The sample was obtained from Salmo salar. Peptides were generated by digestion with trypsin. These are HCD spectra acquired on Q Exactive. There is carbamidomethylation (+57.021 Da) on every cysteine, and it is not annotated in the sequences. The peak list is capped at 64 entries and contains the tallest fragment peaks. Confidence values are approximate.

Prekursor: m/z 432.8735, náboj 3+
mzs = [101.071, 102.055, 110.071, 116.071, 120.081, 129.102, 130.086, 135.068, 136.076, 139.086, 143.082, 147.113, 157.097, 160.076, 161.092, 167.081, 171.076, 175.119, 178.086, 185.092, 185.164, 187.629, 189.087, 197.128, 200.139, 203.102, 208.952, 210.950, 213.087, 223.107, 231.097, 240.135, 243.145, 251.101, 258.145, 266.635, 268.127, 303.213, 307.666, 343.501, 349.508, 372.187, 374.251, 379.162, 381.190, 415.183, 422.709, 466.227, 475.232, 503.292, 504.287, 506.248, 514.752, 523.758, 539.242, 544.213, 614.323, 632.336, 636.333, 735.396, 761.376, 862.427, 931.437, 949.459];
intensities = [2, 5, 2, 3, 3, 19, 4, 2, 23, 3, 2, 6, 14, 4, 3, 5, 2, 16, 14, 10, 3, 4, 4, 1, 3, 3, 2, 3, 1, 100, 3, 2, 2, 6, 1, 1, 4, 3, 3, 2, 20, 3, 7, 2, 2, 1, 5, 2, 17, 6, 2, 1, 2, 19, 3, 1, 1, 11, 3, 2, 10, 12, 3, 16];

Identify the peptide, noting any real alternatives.
SYPSTEEEAKR (confidence 0.99)

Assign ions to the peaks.
102.055: immonium E; 136.076: immonium Y; 157.097: int(PS-CO); 161.092: int(ST-CO); 167.081: int(PS-H2O); 171.076: int(ST-H2O); 175.119: y(1); 185.092: int(PS); 187.629: y(3)^2; 189.087: int(ST); 200.139: int(AK); 203.102: int(TE-CO); 213.087: int(TE-H2O); 223.107: a(2); 231.097: int(TE); 243.145: y(4)-H2O^2; 251.101: b(2); 303.213: y(2); 307.666: y(5)-H2O^2; 349.508: y(9)^3; 372.187: y(6)-H2O^2; 374.251: y(3); 381.190: y(6)^2; 415.183: int(PSTE); 422.709: y(7)-H2O^2; 466.227: y(8)-H2O^2; 475.232: y(8)^2; 503.292: y(4); 514.752: y(9)-H2O^2; 523.758: y(9)^2; 614.323: y(5)-H2O; 632.336: y(5); 761.376: y(6); 862.427: y(7); 949.459: y(8)